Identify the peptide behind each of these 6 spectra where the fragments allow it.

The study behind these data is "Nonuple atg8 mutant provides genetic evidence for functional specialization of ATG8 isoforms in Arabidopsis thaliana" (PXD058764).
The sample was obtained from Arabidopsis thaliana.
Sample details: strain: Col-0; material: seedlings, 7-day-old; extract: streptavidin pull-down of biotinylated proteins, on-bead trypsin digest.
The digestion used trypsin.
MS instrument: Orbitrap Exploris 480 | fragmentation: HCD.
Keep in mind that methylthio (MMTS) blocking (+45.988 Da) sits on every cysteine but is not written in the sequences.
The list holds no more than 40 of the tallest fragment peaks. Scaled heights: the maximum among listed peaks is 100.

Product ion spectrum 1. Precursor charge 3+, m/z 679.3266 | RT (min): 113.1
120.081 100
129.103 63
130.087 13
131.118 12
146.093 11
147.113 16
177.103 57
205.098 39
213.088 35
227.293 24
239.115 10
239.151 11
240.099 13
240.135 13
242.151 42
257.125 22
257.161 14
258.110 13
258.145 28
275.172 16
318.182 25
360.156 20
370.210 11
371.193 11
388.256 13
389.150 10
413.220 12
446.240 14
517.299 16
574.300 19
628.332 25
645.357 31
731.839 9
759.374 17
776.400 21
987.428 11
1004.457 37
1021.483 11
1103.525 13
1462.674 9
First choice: GFLQQPDFVN(-17.03)MMQEIQK 0.75; or anything else 0.25
Peaks accounted for:
* 120.08 = Imm-F
* 129.10 = y_1-H2O
* 177.10 = a_2
* 242.15 = LQ internal
* 205.10 = b_2
* 1004.46 = y_8
* 213.09 = PD internal
* 645.36 = y_5
* 258.15 = y_2-NH3
* 318.18 = b_3
* 628.33 = y_5-NH3
* 257.13 = QQ internal
* 776.40 = y_6
* 360.16 = PDF internal
* 574.30 = b_5
* 759.37 = y_6-NH3
* 147.11 = y_1
* 275.17 = y_2
* 517.30 = y_4
* 446.24 = b_4
* 257.16 = y_2-H2O
* 388.26 = y_3
* 240.10 = QE-H2O internal
* 130.09 = y_1-NH3
* 1103.53 = y_9
* 258.11 = QE internal
* 370.21 = LQQ internal
* 987.43 = y_8-NH3
* 371.19 = QEI internal
* 389.15 = MQE internal
* 731.84 = y_12++
* 1462.67 = y_12

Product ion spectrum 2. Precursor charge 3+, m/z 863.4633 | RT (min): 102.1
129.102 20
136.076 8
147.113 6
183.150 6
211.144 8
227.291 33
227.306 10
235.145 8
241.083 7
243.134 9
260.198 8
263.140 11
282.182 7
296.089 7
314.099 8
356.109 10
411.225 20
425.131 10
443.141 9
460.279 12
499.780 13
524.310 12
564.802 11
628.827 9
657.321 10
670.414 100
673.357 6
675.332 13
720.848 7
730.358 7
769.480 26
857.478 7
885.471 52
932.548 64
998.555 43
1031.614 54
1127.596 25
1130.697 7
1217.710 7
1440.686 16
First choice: KLGN(+0.98)SSSPLLEEDSVVYVPIAEIK 0.90
Bonds covered: 14 of 23; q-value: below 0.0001
Peaks accounted for:
* 670.41 = y_6
* 932.55 = y_8
* 1031.61 = y_9
* 885.47 = b_9
* 998.56 = b_10
* 769.48 = y_7
* 1127.60 = b_11
* 129.10 = y_1-H2O
* 411.23 = PIAE internal
* 1440.69 = b_14-H2O
* 675.33 = b_7
* 499.78 = b_10++
* 460.28 = y_4
* 524.31 = PIAEI internal
* 263.14 = VY internal
* 657.32 = b_7-H2O
* 628.83 = b_12++
* 243.13 = LE internal
* 136.08 = Imm-Y
* 235.15 = VY-CO internal
* 211.14 = PL internal
* 260.20 = y_2
* 282.18 = b_3-NH3
* 720.85 = b_14-H2O++
* 1217.71 = y_11
* 1130.70 = y_10
* 857.48 = a_9
* 183.15 = PL-CO internal
* 147.11 = y_1

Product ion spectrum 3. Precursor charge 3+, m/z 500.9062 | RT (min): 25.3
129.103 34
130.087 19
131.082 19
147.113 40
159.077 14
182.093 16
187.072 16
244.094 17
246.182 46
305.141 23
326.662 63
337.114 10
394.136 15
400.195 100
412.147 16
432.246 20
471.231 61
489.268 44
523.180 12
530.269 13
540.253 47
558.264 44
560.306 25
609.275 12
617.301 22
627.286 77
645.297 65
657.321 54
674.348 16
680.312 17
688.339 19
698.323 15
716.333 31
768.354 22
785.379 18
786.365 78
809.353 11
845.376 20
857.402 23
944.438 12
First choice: no peptide assigned

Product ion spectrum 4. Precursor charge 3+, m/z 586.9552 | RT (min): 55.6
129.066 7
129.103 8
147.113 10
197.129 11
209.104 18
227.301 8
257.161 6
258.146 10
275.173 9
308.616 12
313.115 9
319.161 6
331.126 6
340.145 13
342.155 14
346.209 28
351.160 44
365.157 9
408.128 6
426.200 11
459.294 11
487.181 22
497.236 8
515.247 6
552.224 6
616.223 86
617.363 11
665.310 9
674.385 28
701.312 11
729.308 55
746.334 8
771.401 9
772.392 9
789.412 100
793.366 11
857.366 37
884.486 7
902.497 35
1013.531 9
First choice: AHMM(+15.99)EIQIN(+0.98)GGTIAQK 0.95
Bonds covered: 13 of 15; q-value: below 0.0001
Peaks accounted for:
* 789.41 = y_8
* 616.22 = b_5
* 729.31 = b_6
* 857.37 = b_7
* 902.50 = y_9
* 346.21 = y_3
* 674.39 = y_7
* 487.18 = b_4
* 209.10 = b_2
* 340.15 = b_3
* 308.62 = b_5++
* 617.36 = y_6
* 793.37 = b_7-CH4SO
* 701.31 = a_6
* 459.29 = y_4
* 258.15 = y_2-NH3
* 147.11 = y_1
* 665.31 = b_6-CH4SO
* 365.16 = b_6++
* 771.40 = y_8-H2O
* 1013.53 = y_10-NH3
* 275.17 = y_2
* 772.39 = y_8-NH3
* 129.10 = y_1-H2O
* 884.49 = y_9-H2O
* 552.22 = b_5-CH4SO
* 408.13 = MM(+15.99)E internal
* 331.13 = N(+0.98)GGT internal
* 257.16 = y_2-H2O

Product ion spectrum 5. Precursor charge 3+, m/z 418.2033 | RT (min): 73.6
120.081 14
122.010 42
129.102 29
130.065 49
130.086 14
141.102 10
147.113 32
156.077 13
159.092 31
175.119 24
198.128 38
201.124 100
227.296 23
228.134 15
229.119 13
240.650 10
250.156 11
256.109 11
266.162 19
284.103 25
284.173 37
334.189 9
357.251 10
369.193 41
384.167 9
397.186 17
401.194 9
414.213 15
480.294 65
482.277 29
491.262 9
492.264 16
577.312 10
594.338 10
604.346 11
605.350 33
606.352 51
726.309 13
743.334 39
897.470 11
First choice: no reliable match

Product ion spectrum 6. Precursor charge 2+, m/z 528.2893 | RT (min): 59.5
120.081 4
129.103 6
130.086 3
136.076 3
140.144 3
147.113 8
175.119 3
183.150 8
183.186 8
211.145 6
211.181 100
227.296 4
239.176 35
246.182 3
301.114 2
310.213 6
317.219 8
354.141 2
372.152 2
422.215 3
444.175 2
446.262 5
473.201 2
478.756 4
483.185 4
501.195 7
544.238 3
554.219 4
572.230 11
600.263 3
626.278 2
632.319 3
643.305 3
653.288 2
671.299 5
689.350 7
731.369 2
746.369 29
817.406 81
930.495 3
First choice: (+26.02)-VLAGGGEEAVK 0.80; or anything else 0.20
Peaks accounted for:
* 211.18 = a_2
* 817.41 = y_9
* 239.18 = b_2
* 746.37 = y_8
* 147.11 = y_1
* 317.22 = y_3
* 689.35 = y_7
* 129.10 = y_1-H2O
* 310.21 = b_3
* 446.26 = y_4
* 130.09 = y_1-NH3
* 246.18 = y_2
* 930.50 = y_10
* 301.11 = GGGE internal